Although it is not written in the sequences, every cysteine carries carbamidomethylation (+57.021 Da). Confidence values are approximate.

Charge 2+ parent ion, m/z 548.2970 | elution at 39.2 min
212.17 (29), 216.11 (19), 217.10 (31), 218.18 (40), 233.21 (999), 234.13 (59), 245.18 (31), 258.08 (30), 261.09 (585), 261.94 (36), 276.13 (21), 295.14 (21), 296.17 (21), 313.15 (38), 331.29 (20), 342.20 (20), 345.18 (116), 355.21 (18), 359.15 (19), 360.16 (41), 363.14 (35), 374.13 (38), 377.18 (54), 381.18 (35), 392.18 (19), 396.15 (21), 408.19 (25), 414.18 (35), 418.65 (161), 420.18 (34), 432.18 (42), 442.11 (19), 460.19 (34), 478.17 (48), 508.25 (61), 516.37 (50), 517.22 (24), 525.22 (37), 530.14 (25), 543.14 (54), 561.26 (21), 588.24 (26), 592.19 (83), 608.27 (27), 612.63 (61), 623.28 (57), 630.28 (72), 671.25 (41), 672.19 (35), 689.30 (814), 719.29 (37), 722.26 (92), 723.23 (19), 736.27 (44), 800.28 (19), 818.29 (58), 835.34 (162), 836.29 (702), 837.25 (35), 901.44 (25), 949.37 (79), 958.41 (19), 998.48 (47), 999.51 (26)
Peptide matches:
1. M(+15.99)LVQNIFSK (prob. 98%)
Modifications: oxidation on M1 | Mass error: +0.0 ppm | Intensity explained: 42% | Backbone bonds with an ion: 6 of 8 | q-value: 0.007 | Protein match: Spore coat protein W (cotW, Q08310) | Location: 23-31
Ions assigned: {"234.13": "y2", "381.18": "y3", "608.27": "y5", "736.27": "y6", "835.34": "y7", "418.65": "y7(2+)", "261.09": "b2", "360.16": "b3", "949.37": "b8", "216.11": "y2-H2O", "217.10": "y2-NH3", "363.14": "y3-H2O", "719.29": "y6-NH3", "342.20": "b3-H2O", "233.21": "a2", "460.19": "a4"}

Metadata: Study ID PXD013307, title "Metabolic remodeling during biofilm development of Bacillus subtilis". The specimen is from Bacillus subtilis subsp. subtilis NCIB 3610 = ATCC 6051 = DSM 10. Sample details: strain: NCIB 3610; material: pellicle biofilm cells; time: 32 h. Protease used: trypsin. MS2 fragmentation method: HCD. Low-resolution MS/MS; allow 0.5 m/z on fragment masses.